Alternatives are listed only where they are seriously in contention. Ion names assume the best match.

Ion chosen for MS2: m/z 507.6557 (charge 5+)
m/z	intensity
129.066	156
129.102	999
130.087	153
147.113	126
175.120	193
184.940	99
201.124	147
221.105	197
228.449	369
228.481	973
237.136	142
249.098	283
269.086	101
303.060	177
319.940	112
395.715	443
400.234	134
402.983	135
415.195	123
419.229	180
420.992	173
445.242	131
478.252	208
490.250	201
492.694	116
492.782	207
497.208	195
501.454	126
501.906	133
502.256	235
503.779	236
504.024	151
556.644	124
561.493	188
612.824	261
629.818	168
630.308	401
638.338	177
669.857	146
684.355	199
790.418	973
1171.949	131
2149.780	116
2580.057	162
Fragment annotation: 175.120 y1, 790.418 y6, 395.715 y6++, 445.242 y7++, 612.824 y10++, 669.857 y11++, 497.208 b5, 249.098 b2-NH3
Candidates, best first:
1. QHSSGQENTVKNPTHVPKENFR - good, 90%
Modified residues: none; Formula: C107H168N36O36; Calculated mass: 2533.2422 Da; Precursor error: -0.0 ppm; Organism: Homo sapiens; Measured neutral mass: 2533.242 Da; Residues the ladder does not order: Q1-G5, Q6-K11, P13-H15, P17-F21

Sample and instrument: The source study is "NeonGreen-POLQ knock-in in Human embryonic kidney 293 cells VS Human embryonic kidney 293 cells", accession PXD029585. Organism(s): Homo sapiens. Sample conditions: strain: HEK-293T; material: nuclear extract; extract: mNeonGreen-Trap immunoprecipitation. The digestion used trypsin. Setup: Orbitrap Exploris 480, HCD.